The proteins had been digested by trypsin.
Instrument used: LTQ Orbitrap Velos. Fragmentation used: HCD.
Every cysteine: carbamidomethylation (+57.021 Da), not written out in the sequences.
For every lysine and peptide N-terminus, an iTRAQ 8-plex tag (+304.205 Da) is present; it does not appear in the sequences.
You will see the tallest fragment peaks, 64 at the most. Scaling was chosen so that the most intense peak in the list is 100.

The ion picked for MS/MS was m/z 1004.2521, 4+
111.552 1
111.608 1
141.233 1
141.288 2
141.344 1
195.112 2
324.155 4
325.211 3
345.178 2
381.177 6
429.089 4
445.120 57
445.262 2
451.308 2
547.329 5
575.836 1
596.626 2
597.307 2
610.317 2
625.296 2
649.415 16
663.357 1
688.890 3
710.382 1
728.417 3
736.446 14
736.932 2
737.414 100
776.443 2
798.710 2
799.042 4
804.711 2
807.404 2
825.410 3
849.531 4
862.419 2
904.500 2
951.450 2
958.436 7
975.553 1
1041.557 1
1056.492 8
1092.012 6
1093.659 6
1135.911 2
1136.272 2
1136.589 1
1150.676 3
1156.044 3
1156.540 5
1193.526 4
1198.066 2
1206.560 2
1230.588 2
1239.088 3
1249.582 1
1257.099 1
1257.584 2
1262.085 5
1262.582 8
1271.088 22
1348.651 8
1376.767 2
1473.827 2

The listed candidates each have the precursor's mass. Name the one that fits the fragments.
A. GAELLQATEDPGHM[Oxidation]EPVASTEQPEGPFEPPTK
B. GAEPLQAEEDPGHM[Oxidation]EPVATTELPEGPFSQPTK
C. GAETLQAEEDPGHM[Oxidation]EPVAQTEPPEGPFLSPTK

Chosen: C (GAETLQAEEDPGHM[Oxidation]EPVAQTEPPEGPFLSPTK).

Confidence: 98%
Labelled peaks: 195.11: PP internal | 324.16: EPP internal | 325.21: y3²⁺ | 381.18: PPEG internal | 547.33: y7²⁺ | 575.84: y8²⁺ | 625.30: PPEGPF internal | 649.42: y3 | 663.36: b4 | 688.89: y10²⁺ | 728.42: y11-H2O²⁺ | 736.45: y4 | 737.41: y11²⁺ | 776.44: b5 | 849.53: y5 | 904.50: b6 | 958.44: b15²⁺ | 975.55: b7 | 1041.56: y17-NH3²⁺ | 1056.49: b17²⁺ | 1092.01: b18²⁺ | 1093.66: y7 | 1150.68: y8 | 1156.04: b19²⁺ | 1156.54: b19²⁺+i | 1198.07: b20-NH3²⁺ | 1206.56: b20²⁺ | 1262.09: b21-H2O²⁺ | 1262.58: b21-NH3²⁺ | 1271.09: b21²⁺ | 1348.65: b10 | 1376.77: y10 | 1473.83: y11